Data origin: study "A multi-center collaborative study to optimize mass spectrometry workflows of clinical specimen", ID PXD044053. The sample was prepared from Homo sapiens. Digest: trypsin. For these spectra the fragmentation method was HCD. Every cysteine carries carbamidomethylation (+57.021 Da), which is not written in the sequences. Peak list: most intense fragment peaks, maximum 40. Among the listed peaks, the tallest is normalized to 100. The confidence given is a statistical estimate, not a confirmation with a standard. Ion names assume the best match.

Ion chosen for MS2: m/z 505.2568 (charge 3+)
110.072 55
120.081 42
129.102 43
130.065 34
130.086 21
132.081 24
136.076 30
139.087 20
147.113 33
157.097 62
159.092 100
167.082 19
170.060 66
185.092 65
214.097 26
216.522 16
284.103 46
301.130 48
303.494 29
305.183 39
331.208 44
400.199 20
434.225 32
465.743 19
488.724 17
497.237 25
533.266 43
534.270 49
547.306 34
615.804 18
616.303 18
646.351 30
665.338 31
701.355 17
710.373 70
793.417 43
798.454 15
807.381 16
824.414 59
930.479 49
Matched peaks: 331.208 = y3, 533.266 = y5, 646.351 = y6, 793.417 = y7, 930.479 = y8, 465.743 = y8++, 534.270 = y9++, 615.804 = y10++, 665.338 = y11++, 185.092 = b2, 167.082 = b2-H2O, 157.097 = a2, 301.130 = int. YH, 400.199 = int. VYH, 110.072 = immonium H, 120.081 = immonium F, 136.076 = immonium Y, 616.303 = y10++ isotope
Hits:
  [Acetyl]-AAVYHHFISDGVR, probability 0.60
  another sequence or form, probability 0.40